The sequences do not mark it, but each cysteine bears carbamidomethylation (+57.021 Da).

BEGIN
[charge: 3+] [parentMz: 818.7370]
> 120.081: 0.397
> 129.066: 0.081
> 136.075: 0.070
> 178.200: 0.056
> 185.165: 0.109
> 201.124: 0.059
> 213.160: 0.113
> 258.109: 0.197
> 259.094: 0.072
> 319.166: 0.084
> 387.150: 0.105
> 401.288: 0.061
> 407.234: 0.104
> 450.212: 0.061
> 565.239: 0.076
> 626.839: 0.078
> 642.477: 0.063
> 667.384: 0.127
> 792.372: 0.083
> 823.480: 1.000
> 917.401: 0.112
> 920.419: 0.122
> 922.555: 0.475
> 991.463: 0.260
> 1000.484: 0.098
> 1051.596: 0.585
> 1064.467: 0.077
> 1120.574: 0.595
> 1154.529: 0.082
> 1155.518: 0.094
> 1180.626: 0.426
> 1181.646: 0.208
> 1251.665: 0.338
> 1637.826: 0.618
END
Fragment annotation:
- Imm-F, 120.081
- Imm-Y, 136.075
- a2, 185.165
- b2, 213.160
- y3, 319.166
- y4, 450.212
- y5, 565.239
- y7, 792.372
- y8, 920.419
- y9, 991.463
- y10, 1154.529
Best candidate: VIITEVTPEGNFYAQNIDMGSR
Reliability: very likely
Mods: none; Theoretical neutral mass: 2453.1897 Da; Precursor mass error: -0.2 ppm; Bonds covered: 8 of 21; Protein's organism: Trichoplusia ni; Residues the ladder does not order: V1-I2, I3-F12, N16-I17, G20-R22

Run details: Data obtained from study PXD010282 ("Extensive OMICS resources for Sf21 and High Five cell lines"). The study's record names Spodoptera frugiperda and Trichoplusia ni. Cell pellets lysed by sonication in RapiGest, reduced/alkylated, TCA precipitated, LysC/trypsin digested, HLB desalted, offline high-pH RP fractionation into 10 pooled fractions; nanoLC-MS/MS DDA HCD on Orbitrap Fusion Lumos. Sample conditions: strain: High Five; material: cells; extract: tryptic peptides, high pH reversed-phase prefractionated; method: MaxQuant Andromeda peak list, HCD FTMS. The peptides result from digestion with trypsin. Fragment peaks have been charge-reduced to 1+ wherever their charge could be determined.